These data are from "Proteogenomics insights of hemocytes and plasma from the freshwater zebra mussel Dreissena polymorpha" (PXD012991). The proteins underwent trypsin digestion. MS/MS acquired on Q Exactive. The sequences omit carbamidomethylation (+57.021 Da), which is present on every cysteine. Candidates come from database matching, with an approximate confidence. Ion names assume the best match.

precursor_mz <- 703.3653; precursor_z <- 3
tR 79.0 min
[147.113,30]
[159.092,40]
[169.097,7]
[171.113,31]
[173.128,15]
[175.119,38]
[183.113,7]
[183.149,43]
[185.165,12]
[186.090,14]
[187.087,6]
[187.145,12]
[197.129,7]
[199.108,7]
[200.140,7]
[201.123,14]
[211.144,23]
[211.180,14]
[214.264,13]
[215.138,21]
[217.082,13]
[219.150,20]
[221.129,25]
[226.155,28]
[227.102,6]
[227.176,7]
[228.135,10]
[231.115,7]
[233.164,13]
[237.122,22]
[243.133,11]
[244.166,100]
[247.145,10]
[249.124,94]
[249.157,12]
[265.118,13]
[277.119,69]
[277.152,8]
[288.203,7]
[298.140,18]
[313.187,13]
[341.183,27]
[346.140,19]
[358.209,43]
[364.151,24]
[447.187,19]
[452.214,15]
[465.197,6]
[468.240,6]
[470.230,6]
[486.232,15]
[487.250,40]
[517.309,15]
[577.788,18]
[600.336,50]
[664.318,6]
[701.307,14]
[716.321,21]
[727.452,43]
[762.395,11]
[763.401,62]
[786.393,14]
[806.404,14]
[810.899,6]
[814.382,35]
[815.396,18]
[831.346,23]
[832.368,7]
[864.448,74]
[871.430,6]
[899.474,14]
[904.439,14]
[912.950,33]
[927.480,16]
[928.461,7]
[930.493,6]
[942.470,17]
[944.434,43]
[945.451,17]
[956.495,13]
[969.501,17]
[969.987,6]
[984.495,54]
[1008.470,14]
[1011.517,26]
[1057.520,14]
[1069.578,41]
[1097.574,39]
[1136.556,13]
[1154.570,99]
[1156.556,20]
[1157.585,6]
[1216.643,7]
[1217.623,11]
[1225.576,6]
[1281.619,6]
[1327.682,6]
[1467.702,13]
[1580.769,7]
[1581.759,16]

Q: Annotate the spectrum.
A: {"y1": 147.11, "y2": 244.17, "y3": 358.21, "y4": 487.25, "y5": 600.34, "y6": 763.40, "y7": 864.45, "y8": 1011.52, "y12²⁺": 762.40, "y14²⁺": 912.95, "y15²⁺": 969.50, "b2": 171.11, "b8": 984.50, "b9": 1097.57, "y2-H2O": 226.16, "y3-NH3": 341.18, "y4-NH3": 470.23, "y13-H2O²⁺": 810.90, "y14-NH3²⁺": 904.44, "b11-H2O": 1327.68, "a8": 956.50, "a9": 1069.58, "immonium W": 159.09}

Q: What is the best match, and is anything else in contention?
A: GIIWDRENLFTYLENPK
Match confidence: 0.99
Could also be: none close
Probably co-isolated: FEITFDTVPILDTEHSDK [z=3] - b2 277.12, y4 486.23, y6 716.32, y7 831.35, y8 944.43, y9 1057.52, y10 1154.57